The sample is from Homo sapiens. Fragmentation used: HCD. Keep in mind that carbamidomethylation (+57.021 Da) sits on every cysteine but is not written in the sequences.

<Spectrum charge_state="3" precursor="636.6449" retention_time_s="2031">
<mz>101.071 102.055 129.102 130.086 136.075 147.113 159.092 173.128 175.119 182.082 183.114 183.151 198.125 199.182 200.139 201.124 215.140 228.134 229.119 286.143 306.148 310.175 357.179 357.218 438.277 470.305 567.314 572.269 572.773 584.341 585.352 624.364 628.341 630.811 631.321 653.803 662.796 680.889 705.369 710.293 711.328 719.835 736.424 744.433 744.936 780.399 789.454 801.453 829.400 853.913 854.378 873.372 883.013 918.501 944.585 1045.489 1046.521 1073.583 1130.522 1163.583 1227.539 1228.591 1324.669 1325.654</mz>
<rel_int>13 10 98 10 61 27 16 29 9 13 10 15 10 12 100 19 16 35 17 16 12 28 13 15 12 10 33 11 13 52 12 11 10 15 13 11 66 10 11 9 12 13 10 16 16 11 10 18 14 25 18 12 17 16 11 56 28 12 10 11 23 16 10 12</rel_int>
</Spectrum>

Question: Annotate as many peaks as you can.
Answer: y1 +Y at 182.082, y2 +K at 310.175, y3 +K at 438.277, y9 at 1227.539, y10++ +P at 662.796, b3 +KVE at 357.218, b4 +I at 470.305, b5 +N at 584.341, y10-H2O++ at 653.803, b5-NH3 at 567.314, internal EIN at 357.179, imm(E) at 102.055, imm(Y) at 136.075, imm(W) at 159.092

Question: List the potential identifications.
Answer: KVEINPPDDM(+15.99)EWKKY, 0.99

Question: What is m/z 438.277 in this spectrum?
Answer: m/z 438.277: y3, the last 3 residues (KKY), charge 1+.

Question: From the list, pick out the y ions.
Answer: y1, y2, y3, y9 and y10.

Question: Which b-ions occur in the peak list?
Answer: b3, b4 and b5.